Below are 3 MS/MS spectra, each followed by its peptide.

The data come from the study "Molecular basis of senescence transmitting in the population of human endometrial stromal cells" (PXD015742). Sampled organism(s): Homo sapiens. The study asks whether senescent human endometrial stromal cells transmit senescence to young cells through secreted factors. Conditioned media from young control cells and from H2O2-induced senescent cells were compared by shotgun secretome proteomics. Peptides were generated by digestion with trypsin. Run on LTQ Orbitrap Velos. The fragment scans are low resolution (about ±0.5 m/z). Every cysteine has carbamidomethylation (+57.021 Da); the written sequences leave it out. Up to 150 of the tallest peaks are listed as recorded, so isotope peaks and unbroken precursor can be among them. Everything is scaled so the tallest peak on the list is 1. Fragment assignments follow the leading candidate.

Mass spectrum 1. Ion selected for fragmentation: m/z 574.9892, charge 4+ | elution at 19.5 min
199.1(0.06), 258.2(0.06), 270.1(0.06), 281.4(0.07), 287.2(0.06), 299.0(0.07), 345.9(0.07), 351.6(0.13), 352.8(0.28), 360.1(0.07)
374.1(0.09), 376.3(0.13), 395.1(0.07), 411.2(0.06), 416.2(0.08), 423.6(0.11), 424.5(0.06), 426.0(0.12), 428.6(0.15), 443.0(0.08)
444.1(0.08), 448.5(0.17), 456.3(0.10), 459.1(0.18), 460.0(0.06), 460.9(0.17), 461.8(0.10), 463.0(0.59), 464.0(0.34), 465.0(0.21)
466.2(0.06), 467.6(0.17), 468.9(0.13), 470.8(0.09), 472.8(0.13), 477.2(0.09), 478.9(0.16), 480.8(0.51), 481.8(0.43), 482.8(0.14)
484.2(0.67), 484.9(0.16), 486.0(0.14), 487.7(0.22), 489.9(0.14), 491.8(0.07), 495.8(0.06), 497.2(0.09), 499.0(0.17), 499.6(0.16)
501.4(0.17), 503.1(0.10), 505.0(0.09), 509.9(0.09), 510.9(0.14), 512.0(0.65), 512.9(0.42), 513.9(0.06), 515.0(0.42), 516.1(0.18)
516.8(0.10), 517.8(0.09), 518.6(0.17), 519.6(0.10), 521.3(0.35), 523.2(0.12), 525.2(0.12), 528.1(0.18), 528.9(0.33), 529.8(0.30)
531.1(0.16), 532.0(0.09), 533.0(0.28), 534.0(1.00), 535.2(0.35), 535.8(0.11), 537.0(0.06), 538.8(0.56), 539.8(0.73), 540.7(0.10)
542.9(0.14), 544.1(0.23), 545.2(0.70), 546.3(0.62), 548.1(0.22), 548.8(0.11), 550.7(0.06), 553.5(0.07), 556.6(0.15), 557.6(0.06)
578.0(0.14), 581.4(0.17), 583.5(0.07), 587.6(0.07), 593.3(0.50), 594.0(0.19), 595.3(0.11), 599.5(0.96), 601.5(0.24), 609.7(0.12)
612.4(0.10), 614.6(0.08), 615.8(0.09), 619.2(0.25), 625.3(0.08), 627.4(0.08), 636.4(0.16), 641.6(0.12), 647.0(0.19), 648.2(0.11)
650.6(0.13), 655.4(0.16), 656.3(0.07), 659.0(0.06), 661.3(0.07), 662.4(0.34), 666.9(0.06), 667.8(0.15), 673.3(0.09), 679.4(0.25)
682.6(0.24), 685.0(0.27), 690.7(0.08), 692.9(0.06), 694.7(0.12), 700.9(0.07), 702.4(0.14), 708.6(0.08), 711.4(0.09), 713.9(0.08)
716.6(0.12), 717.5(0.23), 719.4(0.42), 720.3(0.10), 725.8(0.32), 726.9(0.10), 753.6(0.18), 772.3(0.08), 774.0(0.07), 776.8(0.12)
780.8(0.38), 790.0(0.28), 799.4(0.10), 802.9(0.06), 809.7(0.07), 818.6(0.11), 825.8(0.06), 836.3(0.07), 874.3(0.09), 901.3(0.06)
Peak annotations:
376.3	y(4)
463.0	y(5) +S
534.0	y(6) +A
662.4	y(7) +Q
719.4	y(8) +G
599.5	y(17) 3+
625.3	b(11) 2+
725.8	b(13) 2+ +NS
535.2	y(6) M+1
720.3	y(8) M+1
Suggested sequence: EDAGEYECHASNSQGQASASAK, confident, 99%
Error: -0.9 ppm | Intensity explained: 16% | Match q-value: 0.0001 | Protein match: Insulin-like growth factor-binding protein 7 (IGFBP7, Q16270) | Species: Homo sapiens | Order not fixed by the main ion series: E1-E5, Y6-S11, N12-S13, A19-K22

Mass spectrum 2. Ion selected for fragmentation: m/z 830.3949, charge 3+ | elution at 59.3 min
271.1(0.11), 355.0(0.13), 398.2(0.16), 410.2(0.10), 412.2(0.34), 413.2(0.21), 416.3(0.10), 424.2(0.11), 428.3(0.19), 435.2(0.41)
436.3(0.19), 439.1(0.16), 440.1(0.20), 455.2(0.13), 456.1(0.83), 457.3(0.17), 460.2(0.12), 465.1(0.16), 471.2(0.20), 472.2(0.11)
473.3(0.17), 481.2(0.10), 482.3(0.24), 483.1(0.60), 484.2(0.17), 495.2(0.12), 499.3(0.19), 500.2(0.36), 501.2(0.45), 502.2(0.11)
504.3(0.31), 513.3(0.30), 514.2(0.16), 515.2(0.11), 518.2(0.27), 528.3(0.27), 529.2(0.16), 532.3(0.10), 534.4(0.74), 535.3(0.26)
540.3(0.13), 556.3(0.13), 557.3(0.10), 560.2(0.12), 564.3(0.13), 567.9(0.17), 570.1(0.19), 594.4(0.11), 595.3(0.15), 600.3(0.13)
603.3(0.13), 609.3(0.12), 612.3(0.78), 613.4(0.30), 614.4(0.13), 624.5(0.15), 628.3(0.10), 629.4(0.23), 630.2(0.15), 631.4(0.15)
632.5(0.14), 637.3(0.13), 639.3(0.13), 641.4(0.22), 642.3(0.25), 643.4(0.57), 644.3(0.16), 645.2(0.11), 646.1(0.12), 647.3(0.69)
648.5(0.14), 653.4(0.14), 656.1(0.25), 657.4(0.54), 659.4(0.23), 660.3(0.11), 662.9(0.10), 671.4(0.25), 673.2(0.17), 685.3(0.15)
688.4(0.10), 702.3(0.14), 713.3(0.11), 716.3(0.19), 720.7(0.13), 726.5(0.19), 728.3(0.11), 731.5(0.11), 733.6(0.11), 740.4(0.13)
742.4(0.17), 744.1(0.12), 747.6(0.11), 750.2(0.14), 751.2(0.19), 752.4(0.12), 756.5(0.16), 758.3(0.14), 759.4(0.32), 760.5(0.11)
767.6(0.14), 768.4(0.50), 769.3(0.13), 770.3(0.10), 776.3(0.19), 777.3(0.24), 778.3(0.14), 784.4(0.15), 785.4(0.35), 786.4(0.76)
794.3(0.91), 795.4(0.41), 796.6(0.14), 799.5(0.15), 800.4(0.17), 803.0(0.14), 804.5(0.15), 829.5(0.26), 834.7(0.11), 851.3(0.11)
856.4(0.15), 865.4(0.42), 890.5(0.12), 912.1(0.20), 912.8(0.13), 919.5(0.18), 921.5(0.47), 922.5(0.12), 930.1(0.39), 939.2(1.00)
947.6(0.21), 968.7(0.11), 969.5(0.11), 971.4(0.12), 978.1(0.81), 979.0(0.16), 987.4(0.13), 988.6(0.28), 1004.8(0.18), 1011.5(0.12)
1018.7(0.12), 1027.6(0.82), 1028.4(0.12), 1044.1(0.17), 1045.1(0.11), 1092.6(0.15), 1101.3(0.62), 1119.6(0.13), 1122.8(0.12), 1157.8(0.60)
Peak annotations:
435.2	y(3) +FLR
534.4	y(4) +V
647.3	y(5) +I
890.5	y(7) +GW
947.6	y(8) +G
1119.6	y(10) +DG
785.4	y(14) 2+
865.4	y(15) 2+ +C
939.2	y(16) 2+ +F
988.6	y(17) 2+ +V
642.3	b(11) 2+
800.4	b(15) 2+
1157.8	b(21) 2+
535.3	y(4) M+1
648.5	y(5) M+1
Suggested sequence: AEALEVFCDM(+15.99)TSDGGGWIVFLR, probable, 90%
Error: +9.1 ppm | Intensity explained: 17% | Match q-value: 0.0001 | Protein match: Tenascin (TNC, P24821) | Species: Homo sapiens | Order not fixed by the main ion series: A1-E5, D9-T11, D13-G14, G16-W17, F20-L21

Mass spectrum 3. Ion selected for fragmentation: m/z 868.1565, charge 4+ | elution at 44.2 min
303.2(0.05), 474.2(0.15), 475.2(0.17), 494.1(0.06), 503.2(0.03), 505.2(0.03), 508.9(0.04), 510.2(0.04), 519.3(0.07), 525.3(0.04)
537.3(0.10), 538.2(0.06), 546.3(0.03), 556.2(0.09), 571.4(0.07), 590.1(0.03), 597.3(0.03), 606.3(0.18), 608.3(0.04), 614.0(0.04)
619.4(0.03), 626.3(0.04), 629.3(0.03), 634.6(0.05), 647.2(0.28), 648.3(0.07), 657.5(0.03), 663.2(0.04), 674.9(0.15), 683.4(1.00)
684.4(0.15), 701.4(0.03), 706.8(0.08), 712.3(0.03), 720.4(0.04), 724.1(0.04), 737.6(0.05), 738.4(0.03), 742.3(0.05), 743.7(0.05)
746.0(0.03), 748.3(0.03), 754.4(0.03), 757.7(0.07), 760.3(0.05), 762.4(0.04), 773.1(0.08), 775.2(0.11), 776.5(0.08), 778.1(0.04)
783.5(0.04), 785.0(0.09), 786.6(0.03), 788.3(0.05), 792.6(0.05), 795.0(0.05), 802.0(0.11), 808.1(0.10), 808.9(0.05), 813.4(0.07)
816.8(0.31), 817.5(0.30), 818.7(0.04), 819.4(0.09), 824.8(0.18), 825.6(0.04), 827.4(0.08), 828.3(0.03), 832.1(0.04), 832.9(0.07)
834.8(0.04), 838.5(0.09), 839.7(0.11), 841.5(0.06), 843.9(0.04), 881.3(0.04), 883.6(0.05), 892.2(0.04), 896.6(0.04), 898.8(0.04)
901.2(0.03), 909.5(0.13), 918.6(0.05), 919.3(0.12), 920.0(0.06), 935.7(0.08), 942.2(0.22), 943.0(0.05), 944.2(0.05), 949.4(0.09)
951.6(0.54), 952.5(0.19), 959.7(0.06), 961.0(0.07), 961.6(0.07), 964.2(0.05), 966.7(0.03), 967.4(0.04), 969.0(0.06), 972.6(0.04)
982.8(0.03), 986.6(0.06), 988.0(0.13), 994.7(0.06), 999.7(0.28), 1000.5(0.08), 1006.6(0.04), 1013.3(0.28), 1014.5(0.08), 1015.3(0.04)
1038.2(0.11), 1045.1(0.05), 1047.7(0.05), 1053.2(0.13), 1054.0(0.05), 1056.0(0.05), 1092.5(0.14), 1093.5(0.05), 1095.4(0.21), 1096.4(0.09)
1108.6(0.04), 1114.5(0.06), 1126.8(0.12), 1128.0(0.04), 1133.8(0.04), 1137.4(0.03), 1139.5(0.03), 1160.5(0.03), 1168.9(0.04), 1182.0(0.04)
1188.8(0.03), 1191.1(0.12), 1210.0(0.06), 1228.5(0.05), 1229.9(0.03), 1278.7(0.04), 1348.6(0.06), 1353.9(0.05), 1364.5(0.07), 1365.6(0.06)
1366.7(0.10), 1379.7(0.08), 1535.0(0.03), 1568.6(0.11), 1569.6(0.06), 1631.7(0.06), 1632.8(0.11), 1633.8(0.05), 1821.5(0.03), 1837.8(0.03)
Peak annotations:
303.2	y(2) +QR
475.2	y(4) +GD
647.2	y(6) +GD
760.3	y(7) +I
1114.5	y(11)
606.3	y(12) 2+ +P
683.4	y(14) 2+ +PG
1632.8	y(17) +PGL
816.8	y(17) 2+
951.6	y(20) 2+ +PGD
1108.6	y(23) 2+ +QGE
474.2	b(5)
827.4	b(9)
1568.6	b(17)
785.0	b(17) 2+
1837.8	b(20) +PGD
919.3	b(20) 2+
1053.2	b(23) 2+ +PGL
1348.6	y(14)-NH3
1092.5	b(12)-H2O or b(24)-H2O 2+
648.3	y(6) M+1
828.3	b(9) M+1
1569.6	b(17) M+1
1633.8	y(17) M+1
Suggested sequence: GDPGFPGAQGEPGSQGEPGDPGLPGPPGLSIGDGDQR, probable, 90%
Error: +4.3 ppm | Intensity explained: 32% | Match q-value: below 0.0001 | Protein match: Collagen alpha-2(IV) chain (COL4A2, P08572) | Species: Homo sapiens | Order not fixed by the main ion series: G1-F5, P6-Q9, G10-S14, Q15-E17, P18-D20, P21-L23, P24-G25, P27-S30, G32-D33, G34-D35, Q36-R37